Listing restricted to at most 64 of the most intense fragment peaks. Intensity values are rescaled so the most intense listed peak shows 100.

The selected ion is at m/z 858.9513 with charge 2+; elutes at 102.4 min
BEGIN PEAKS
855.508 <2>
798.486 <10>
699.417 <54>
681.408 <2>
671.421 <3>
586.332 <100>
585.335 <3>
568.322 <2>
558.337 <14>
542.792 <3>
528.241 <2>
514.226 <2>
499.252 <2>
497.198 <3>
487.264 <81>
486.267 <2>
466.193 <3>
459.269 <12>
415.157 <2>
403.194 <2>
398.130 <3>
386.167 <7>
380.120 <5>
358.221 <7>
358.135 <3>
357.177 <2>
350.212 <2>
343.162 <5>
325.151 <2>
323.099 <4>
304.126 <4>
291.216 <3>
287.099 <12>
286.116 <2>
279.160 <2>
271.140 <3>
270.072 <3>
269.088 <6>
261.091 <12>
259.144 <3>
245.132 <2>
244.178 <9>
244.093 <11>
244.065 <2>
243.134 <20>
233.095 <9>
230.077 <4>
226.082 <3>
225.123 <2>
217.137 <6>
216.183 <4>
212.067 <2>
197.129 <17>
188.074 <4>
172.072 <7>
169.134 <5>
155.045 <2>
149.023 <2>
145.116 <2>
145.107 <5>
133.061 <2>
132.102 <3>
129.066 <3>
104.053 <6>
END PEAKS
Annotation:
y1 132.102
b1 244.178
b2 358.221
b3 487.264
b4 586.332
b5 699.417
b6 798.486
b7 855.508
y2-H2O 243.134
b4-H2O 568.322
b5-H2O 681.408
a1 216.183
a3 459.269
a4 558.337
a5 671.421
int(GN) 172.072
int(LM-CO) 217.137
int(NE-H2O) 226.082
int(ND) 230.077
int(ME-CO) 233.095
int(NE) 244.093
int(LM) 245.132
int(ME) 261.091
int(VGN) 271.140
int(GND) 287.099
int(NEV-H2O) 325.151
int(NEV) 343.162
int(DQL) 357.177
int(NDQ) 358.135
int(VGND) 386.167
int(GNDQ) 415.157
M immonium 104.053
Proposed peptide: [iTRAQ4plex]-VNEVIVGNDQLMEI
Confidence: secure
PTMs: an iTRAQ 4-plex tag on the N-terminus | Calculated monoisotopic mass: 1715.8886 Da | Precursor error: -0.3 ppm | Matched intensity: 80% | Bonds covered: 8 of 13 | From protein: Translation initiation factor eIF2B subunit gamma (EIF2B3, Q9NR50) | Position in protein: 439-452 | Taxon: Homo sapiens | Observed mass: 1715.888 Da | Order not fixed by the main ion series: N8-E13

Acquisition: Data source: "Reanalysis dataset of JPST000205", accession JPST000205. Sample: Homo sapiens. iTRAQ 4-plex labelled peptides from HCT116 clones, SCX fractionation, reversed-phase LC-MS/MS on LTQ Orbitrap Velos with HCD (and CID) fragmentation. Recorded for this sample: strain: HCT116; material: cells; health: colorectal cancer; itraq mix: metastatic clone (116, 117) vs non-metastatic parent clone (114, 115). Cleaved with trypsin. Instrument used: LTQ Orbitrap Velos.